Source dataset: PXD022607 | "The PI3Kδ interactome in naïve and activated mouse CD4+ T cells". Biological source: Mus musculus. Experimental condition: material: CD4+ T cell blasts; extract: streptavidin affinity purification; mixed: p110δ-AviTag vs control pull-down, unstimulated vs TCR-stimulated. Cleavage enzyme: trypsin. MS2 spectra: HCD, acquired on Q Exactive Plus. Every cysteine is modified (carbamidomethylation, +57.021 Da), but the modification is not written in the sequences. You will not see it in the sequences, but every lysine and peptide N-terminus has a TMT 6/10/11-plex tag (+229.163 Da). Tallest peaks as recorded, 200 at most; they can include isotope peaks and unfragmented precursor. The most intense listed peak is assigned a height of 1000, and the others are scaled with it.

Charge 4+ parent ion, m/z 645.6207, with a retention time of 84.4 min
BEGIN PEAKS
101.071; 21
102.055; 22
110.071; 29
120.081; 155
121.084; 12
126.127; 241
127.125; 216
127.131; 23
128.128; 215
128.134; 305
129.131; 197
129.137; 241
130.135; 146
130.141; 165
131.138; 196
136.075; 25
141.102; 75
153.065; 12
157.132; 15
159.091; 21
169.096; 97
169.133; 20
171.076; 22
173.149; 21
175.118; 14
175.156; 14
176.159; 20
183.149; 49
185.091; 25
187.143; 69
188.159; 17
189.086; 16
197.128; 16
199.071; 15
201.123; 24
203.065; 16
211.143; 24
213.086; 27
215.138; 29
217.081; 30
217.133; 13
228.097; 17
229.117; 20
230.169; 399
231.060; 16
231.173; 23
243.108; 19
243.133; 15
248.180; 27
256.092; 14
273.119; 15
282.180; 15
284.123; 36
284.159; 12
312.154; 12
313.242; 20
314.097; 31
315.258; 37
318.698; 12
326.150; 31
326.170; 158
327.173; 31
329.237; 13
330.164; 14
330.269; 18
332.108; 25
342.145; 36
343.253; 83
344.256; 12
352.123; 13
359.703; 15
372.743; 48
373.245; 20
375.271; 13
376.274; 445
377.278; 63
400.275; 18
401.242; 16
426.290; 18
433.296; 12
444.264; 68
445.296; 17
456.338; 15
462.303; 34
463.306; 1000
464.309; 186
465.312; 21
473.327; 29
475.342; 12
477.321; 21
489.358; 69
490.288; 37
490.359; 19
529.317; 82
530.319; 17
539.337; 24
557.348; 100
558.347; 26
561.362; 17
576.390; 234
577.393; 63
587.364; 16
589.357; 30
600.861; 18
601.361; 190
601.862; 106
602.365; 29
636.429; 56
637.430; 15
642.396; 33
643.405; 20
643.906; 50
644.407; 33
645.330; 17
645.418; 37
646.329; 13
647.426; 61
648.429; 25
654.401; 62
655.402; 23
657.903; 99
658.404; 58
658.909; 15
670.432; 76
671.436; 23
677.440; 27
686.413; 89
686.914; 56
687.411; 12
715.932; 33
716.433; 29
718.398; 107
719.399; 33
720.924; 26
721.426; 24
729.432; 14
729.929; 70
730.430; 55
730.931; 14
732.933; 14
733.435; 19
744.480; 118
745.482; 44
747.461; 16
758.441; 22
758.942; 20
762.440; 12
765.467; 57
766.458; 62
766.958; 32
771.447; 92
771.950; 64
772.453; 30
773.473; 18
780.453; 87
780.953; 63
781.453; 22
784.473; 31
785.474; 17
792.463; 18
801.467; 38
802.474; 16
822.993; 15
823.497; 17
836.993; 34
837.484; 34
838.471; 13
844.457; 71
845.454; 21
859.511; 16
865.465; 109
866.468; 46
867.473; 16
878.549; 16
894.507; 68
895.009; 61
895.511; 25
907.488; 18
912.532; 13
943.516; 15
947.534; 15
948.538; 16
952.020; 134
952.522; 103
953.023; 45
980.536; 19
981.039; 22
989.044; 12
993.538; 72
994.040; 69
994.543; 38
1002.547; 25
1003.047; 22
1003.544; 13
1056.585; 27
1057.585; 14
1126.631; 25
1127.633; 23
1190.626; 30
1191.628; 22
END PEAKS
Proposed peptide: LGELSDKIGSTIDDTISK (0.99)
Modifications: only the fixed ones; Formula: C104[13C]12H198N23[15N]3O38; Mass error: -5.3 ppm; Share of listed intensity explained: 67%; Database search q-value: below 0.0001; Source protein: Clathrin interactor 1 (Clint1, Q99KN9); Position in protein: 209-226; Observed mass: 2578.454 Da
Explained peaks:
y2: 463.306
y1: 376.274
cleaved tag: 230.169
reporter: 128.134
reporter: 126.127
reporter: 129.137
y3: 576.390
reporter: 127.125
reporter: 128.128
reporter: 129.131
reporter: 131.138
b7²⁺: 601.361
y2 iso1: 464.309
reporter: 130.141
reporter: 130.135
b14²⁺: 952.020
b7²⁺ iso1: 601.862
b14²⁺ iso1: 952.522
b8²⁺: 657.903
b11-H2O²⁺: 771.447
b9²⁺: 686.413
b11²⁺: 780.453
b1: 343.253
b3: 529.317
b15-H2O²⁺: 993.538
b6: 844.457
b10²⁺: 729.929
b15-H2O²⁺ iso1: 994.040
TI-CO internal: 187.143
b13²⁺: 894.507
b11-H2O²⁺ iso1: 771.950
b11²⁺ iso1: 780.953
y3 iso1: 577.393
y1 iso1: 377.278
b13²⁺ iso1: 895.009
b8²⁺ iso1: 658.404
b9²⁺ iso1: 686.914
b10²⁺ iso1: 730.430
b14²⁺ iso2: 953.023
b15-H2O²⁺ iso2: 994.543
a1: 315.258
b12²⁺: 836.993
b4: 642.396
DDT-H2O internal: 314.097
DT internal: 217.081
b11-H2O²⁺ iso2: 772.453
TI internal: 215.138
b7²⁺ iso2: 602.365
y4: 677.440
b10-H2O²⁺: 720.924
b13²⁺ iso2: 895.511
DDT internal: 332.108
b15²⁺: 1002.547
b10-H2O²⁺ iso1: 721.426
LS internal: 201.123
cleaved tag iso1: 231.173
reporter: 127.131
ST-H2O internal: 171.076
E immonium: 102.055
b11²⁺ iso2: 781.453
b15²⁺ iso1: 1003.047
y2 iso2: 465.312
b6 iso1: 845.454
b4 iso1: 643.405
ID internal: 229.117
y5: 792.463
y6: 907.488
b2: 400.275
y2-H2O: 445.296
b3 iso1: 530.319
TI-H2O internal: 197.128
y12-H2O²⁺: 859.511
DD internal: 231.060
SD internal: 203.065
ST internal: 189.086
b8²⁺ iso2: 658.909
b14-NH3²⁺: 943.516
DT-H2O internal: 199.071
EL internal: 243.133
ELS internal: 330.164
b5: 729.432
b10²⁺ iso2: 730.931
b15²⁺ iso2: 1003.544
b1 iso1: 344.256
ELS-H2O internal: 312.154
b9²⁺ iso2: 687.411